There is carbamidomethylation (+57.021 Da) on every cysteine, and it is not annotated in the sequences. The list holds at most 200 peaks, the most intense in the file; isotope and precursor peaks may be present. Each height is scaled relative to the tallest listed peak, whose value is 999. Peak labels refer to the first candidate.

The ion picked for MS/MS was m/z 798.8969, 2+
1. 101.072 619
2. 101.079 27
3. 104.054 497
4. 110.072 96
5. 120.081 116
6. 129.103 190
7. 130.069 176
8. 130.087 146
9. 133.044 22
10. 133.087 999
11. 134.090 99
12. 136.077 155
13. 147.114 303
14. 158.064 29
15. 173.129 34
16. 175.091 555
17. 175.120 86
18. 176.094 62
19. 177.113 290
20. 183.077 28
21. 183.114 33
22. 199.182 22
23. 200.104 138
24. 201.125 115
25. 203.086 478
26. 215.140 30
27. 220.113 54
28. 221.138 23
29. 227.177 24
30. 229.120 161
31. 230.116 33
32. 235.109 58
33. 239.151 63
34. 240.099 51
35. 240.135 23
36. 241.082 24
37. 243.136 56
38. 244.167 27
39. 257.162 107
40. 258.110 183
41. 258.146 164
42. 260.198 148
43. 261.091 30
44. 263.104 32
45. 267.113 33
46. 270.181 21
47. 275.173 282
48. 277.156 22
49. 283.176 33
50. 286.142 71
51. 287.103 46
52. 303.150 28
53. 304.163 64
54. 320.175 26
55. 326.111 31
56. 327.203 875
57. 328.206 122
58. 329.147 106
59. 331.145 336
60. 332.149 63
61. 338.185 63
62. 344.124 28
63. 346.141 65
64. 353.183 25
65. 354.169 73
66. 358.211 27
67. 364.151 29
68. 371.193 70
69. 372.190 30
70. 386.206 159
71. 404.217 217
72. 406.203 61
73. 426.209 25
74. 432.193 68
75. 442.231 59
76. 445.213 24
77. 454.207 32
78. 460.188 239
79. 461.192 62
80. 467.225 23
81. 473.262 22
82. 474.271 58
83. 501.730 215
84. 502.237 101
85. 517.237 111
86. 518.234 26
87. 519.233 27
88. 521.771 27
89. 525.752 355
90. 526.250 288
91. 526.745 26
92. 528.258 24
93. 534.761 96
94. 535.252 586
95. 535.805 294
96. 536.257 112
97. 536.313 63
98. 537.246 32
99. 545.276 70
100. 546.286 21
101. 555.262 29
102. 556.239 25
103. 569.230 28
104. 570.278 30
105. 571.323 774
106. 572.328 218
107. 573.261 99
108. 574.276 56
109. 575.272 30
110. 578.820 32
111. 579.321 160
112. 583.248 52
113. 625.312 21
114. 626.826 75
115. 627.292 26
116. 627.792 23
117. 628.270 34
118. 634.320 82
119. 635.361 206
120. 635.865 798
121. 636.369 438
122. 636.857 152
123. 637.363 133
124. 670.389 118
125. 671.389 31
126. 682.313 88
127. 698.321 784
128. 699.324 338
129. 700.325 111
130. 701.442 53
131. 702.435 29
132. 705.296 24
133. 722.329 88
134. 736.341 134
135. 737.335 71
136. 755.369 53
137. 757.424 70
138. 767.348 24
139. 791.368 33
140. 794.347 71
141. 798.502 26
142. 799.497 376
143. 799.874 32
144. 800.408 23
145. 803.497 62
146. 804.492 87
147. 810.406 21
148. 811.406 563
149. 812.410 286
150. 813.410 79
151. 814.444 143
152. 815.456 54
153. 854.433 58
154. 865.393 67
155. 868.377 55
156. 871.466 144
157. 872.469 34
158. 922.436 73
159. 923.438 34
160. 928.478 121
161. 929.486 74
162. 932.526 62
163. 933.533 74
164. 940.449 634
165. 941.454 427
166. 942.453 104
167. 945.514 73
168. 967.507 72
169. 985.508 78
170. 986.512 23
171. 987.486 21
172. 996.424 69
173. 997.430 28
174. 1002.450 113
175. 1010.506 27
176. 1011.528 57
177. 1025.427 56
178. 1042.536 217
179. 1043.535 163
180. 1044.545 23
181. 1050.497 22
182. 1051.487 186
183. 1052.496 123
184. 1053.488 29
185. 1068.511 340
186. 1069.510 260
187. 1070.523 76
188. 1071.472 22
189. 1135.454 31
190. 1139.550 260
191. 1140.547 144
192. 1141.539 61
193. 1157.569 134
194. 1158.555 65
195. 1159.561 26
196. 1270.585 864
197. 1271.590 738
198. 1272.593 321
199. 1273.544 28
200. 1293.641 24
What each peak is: immonium Q = 101.072; immonium M = 104.054; y1-H2O = 129.103; y1-NH3 = 130.087; immonium Y = 136.077; y1 = 147.114; y2-H2O = 257.162; y2-NH3 = 258.146; y2 = 275.173; internal AQE = 329.147; internal MAQ = 331.145; internal MAQ 13C = 332.149; internal QEL-H2O = 353.183; internal QEL = 371.193; y3-H2O = 386.206; y3 = 404.217; y6++ = 406.203; internal AQEL = 442.231; internal MAQE = 460.188; internal MAQE 13C = 461.192; y8-H2O++ = 525.752; y8-H2O++ 13C = 526.250; y8++ = 534.761; y4 = 535.252; y4 13C = 536.257; y9++ = 570.278; y10-NH3++ = 627.292; y10-NH3++ 13C = 627.792; y5 = 698.321; y5 13C = 699.324; y5 13C2 = 700.325; y6 = 811.406; y6 13C = 812.410; y6 13C2 = 813.410; y7-H2O = 922.436; y7-H2O 13C = 923.438; y7 = 940.449; y7 13C = 941.454; y7 13C2 = 942.453; y8-H2O = 1050.497; y8-NH3 = 1051.487; y8-NH3 13C = 1052.496; y8 = 1068.511; y8 13C = 1069.510; y8 13C2 = 1070.523; y9 = 1139.550; y9 13C = 1140.547; y10 = 1270.585; y10 13C = 1271.590; y10 13C2 = 1272.593
Peptide call: [+42.0106]-RKMAQELYMEQK 0.90
PTMs: acetylation on the N-terminus | Formula: C68H113N19O21S2 | Calculated monoisotopic mass: 1595.7800 Da | Explained intensity: 45% | Cleavages seen: 10 of 11 | Protein match: Eukaryotic translation initiation factor 3 subunit B (EIF3B, P55884) | Protein's organism: Homo sapiens | Order not shown by the fragments: R1-K2

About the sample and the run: Source organism: Homo sapiens. Sample conditions: material: cell line. Fragmentation type: HCD.